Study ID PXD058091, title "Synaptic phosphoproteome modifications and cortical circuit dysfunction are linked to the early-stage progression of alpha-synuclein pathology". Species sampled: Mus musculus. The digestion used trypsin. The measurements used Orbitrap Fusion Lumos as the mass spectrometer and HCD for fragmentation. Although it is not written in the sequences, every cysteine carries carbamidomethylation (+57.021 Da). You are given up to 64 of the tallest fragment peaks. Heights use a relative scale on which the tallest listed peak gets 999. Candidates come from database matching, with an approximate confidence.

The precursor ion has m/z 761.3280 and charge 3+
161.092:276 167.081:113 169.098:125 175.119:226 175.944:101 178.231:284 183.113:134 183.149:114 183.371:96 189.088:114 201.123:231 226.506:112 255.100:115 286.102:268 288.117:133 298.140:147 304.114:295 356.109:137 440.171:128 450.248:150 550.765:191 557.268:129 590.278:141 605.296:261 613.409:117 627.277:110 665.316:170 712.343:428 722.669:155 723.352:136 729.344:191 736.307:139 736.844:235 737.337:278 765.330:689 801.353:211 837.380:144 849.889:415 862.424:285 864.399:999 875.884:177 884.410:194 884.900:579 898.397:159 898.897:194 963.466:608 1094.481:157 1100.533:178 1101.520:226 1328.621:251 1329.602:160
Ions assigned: 175.119 y1 +R, 605.296 y5, 765.330 y6 +C, 864.399 y7 +V, 963.466 y8 +V, 1100.533 y9 +H, 550.765 y9^2, 1328.621 y11 +PM, 736.844 y13^2 +GS, 801.353 y14^2 +E, 849.889 y15^2 +P, 189.088 b2 +TS, 304.114 b3 +D, 286.102 b3-H2O, 161.092 a2
Proposed peptide: TSDLS(ph)PEGSPMHVVCSQQSR
Probability: 99%
Modifications: phosphorylation on S5 | Monoisotopic mass: 2280.9504 Da | Mass error: +5.1 ppm | Intensity explained: 45% | Cleavages seen: 12 of 19 | Source protein: Protein-associating with the carboxyl-terminal domain of ezrin (Scyl3, Q9DBQ7) | Location: 431-450